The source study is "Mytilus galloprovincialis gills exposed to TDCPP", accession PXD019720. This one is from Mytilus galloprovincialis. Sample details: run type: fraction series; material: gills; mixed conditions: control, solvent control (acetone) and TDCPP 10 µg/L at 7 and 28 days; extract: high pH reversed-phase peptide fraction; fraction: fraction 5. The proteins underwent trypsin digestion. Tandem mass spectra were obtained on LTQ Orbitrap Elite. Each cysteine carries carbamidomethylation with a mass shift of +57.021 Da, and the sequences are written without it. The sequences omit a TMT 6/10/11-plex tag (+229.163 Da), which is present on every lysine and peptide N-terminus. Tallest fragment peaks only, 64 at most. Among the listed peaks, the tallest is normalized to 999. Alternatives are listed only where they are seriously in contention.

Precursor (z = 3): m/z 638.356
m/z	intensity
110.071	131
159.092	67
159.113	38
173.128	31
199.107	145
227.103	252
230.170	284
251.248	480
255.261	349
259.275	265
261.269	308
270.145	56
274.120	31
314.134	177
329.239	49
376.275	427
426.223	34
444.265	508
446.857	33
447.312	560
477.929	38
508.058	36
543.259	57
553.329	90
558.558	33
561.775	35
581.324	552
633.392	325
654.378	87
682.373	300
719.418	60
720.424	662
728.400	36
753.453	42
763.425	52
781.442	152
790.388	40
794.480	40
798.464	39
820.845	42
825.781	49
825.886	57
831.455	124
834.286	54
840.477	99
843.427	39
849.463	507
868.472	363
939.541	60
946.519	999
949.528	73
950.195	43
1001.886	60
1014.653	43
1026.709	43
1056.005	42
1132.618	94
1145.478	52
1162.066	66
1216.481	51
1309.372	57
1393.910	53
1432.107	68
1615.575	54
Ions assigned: 376.275 (y1) | 447.312 (y2) | 633.392 (y3) | 720.424 (y4) | 849.463 (y5) | 946.519 (y6) | 1132.618 (y8) | 329.239 (b1) | 444.265 (b2) | 581.324 (b3) | 682.373 (b4) | 781.442 (b5) | 868.472 (b6) | 831.455 (y5-H2O) | 763.425 (b5-H2O) | 949.528 (b7-H2O) | 553.329 (a3) | 654.378 (a4) | 840.477 (a6) | 199.107 (internal PE-CO) | 227.103 (internal PE) | 274.120 (internal SW) | 314.134 (internal PES) | 110.071 (immonium H) | 159.092 (immonium W) | 230.170 (cleaved tag)
Proposed sequence: VDHTVSVPESWAK, confident
PTMs: only the fixed ones
Molecular formula: C81[13C]8H139N19[15N]2O25
Calculated monoisotopic mass: 1912.0460 Da
Explained intensity: 70%
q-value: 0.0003
Protein: Tektin (MGAL_10B026084, A0A8B6GHQ1)
Residues whose order the peaks leave open: none